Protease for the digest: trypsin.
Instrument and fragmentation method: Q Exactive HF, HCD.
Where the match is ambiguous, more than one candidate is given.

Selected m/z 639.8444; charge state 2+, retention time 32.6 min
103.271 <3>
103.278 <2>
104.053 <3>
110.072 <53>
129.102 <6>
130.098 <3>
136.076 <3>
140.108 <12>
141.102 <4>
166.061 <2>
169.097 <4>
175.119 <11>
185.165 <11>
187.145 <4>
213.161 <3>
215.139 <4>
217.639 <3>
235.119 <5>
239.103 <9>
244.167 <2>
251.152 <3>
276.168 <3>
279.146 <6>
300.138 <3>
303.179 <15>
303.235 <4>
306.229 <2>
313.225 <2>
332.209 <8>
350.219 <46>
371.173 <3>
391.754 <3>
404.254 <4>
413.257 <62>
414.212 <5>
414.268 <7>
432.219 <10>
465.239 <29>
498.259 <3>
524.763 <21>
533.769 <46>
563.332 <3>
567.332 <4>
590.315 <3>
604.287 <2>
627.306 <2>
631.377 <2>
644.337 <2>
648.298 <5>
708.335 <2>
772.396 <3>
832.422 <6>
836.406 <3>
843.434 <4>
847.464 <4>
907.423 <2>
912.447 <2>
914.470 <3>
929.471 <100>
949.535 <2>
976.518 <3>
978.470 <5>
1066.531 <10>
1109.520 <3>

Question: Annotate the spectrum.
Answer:
175.119 y1
303.179 y2
432.219 y3
648.298 y5
832.422 y6
929.471 y7
465.239 y7^2+
1066.531 y8
533.769 y8^2+
590.315 y9^2+
213.161 b2
350.219 b3
847.464 b7
976.518 b8
414.212 y3-18
912.447 y7-17
524.763 y8-18^2+
332.209 b3-18
185.165 a2
235.119 int(HP)
251.152 int(IH)
498.259 int(PK[Propionyl]TD)
110.072 H immonium

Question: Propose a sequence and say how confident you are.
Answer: VIHPK[Propionyl]TDEQR (prob. 0.90)

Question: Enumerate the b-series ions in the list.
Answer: b2, b3, b7 and b8.

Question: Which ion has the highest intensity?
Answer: The ion at m/z 929.471 is y7, corresponding to the last 7 residues (PKTDEQR), charge 1+.

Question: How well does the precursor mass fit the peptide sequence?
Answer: The calculated m/z equals 639.8437; accordingly, the error equals +1.1 ppm.

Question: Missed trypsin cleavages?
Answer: It has none.